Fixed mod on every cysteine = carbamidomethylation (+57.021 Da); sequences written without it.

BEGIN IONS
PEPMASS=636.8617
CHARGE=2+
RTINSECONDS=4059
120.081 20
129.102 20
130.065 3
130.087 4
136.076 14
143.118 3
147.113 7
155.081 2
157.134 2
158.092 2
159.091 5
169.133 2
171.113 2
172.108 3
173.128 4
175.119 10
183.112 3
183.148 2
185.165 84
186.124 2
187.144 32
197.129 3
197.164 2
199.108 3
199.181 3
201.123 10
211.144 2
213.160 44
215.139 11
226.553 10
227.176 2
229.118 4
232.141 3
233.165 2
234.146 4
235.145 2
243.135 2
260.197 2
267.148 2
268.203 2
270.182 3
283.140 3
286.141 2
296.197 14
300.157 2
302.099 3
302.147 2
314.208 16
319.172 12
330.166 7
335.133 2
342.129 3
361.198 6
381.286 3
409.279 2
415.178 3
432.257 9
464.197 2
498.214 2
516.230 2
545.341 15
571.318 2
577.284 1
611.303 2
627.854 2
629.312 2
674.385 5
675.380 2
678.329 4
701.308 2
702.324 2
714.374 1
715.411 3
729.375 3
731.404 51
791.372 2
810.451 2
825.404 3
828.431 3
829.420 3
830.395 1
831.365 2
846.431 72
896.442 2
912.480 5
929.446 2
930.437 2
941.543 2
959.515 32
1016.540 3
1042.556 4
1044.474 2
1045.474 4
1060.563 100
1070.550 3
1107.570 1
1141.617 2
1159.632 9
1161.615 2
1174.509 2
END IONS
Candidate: IVTLDGELISGR
Chance of being right: 0.99
Also possible: nothing close
Calculated mass: 1271.7085 Da; Share of listed intensity explained: 73%; Cleavages seen: 11 of 11; From protein: Chromosome partition protein Smc (smc, H9UEK4); Order taken from the database: none
Peak labels:
y(1)-NH3+	158.092
internal VT-CO	173.128
y(1)+	175.119
internal VT-H2O	183.112
a(2)+	185.165
internal TL-CO	187.144
internal TL-H2O	197.129
internal LI-CO	199.181
internal VT	201.123
b(2)+	213.160
internal TL	215.139
internal LI	227.176
internal LD	229.118
y(2)+	232.141
internal EL	243.135
internal LDG	286.141
b(3)-H2O+	296.197
internal GEL	300.157
internal DGE	302.099
y(3)-NH3+	302.147
b(3)+	314.208
y(3)+	319.172
internal TLD	330.166
b(4)-H2O+	409.279
y(4)+	432.257
y(5)+	545.341
y(11)-H2O++	571.318
precursor-H2O++	627.854
y(6)+	674.385
y(7)-NH3+	714.374
y(7)+	731.404
y(8)+	846.431
y(9)+	959.515
y(10)-H2O+	1042.556
y(10)+	1060.563
y(11)-H2O+	1141.617
y(11)+	1159.632

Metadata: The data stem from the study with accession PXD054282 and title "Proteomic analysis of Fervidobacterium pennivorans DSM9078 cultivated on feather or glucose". Origin (species): Fervidobacterium pennivorans DSM 9078. Sample details: strain: DSM 9078; genome: CP003260. Digested with trypsin. Measurements were performed with Orbitrap Exploris 480 as the instrument.